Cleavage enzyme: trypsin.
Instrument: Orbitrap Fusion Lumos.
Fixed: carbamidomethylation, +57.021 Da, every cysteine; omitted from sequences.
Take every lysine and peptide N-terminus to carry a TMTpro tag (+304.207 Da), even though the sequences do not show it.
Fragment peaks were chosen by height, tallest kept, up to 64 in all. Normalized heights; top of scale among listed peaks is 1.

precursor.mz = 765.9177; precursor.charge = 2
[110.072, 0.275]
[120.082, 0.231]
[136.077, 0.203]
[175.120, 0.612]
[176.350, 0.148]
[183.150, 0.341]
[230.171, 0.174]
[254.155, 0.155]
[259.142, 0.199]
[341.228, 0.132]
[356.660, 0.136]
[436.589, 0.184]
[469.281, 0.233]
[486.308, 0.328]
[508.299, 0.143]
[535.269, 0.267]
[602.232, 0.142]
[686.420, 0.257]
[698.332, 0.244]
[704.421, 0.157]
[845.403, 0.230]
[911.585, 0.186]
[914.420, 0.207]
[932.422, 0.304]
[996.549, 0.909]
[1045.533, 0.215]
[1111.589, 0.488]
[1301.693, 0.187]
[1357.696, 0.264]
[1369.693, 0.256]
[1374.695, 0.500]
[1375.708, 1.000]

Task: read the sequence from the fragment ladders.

The precursor's neutral mass is 1529.821 Da, given m/z 765.9177 and charge 2+.

The y ladder begins at 19.018 (water plus a proton) and is read from the C-terminus:
y1 175.120: +156.102 = R
y 486.308: +311.188 = a gap of unknown composition
y 686.420: +200.112 = possibly L/I + S, or T + V (order not shown)
y 996.549: +310.129 = possibly F + Y (order not shown)
y 1111.589: +115.040 = D
From: last y ion; to: whole peptide (MH+); difference: 419.24 = D with the terminal +304.21

Start at 1.007 (a proton) and follow the b series from the N-terminus:
b2 535.269: +534.262 = perhaps D + D, after taking off the terminal +304.21
b3 698.332: +163.063 = Y
b4 845.403: +147.071 = F
b5 932.422: +87.019 = S

From b 932.422, y 486.308 and the neutral mass: 113.11 = L/I

That gives DDYFSL[311.188]R; these steps do not settle the rest. Any L could be I.

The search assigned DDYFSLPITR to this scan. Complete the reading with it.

- PIT: calculated 311.185, observed 311.188
Total: 1529.805 Da calculated, 1529.821 Da from the precursor.

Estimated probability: 0.90
Fragment assignments: 120.082 imm F, 136.077 imm Y, 175.120 y1, 259.142 y2-NH3, 469.281 y4-NH3, 486.308 y4, 535.269 b2, 686.420 y6, 698.332 b3, 845.403 b4, 914.420 b5-H2O, 932.422 b5, 996.549 y8, 1045.533 b6, 1111.589 y9